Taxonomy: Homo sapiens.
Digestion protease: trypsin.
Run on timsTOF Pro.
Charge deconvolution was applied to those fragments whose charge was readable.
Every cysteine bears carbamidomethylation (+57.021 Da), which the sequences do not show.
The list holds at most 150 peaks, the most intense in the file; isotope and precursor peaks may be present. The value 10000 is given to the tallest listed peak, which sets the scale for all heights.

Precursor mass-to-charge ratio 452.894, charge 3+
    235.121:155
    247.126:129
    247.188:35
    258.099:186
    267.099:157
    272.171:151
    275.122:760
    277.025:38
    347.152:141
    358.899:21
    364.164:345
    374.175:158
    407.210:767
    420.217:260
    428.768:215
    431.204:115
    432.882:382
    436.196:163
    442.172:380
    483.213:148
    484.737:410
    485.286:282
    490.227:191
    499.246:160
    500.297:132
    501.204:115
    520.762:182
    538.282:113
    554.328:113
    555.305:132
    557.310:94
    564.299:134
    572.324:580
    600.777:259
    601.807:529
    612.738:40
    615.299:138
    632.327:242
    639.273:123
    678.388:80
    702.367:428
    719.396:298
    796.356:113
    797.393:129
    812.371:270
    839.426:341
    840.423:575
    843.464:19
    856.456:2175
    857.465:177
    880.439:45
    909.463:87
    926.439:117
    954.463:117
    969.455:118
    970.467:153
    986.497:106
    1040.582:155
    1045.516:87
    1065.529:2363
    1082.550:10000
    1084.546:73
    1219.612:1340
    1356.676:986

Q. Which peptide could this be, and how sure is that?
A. HHPEHFSGRPR [99%]

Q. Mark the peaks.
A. 1082.550 y9, 1065.529 y9-NH3, 856.456 y7, 1219.612 y10, 407.210 y10^3, 275.122 b2, 572.324 y5, 702.367 y6-NH3, 484.737 y8-NH3^2, 839.426 y7-NH3, 719.396 y6, 485.286 y4, 420.217 y7-NH3^2, 857.465 y7+i, 272.171 y2, 483.213 b4-H2O, 555.305 y5-NH3, 247.126 a2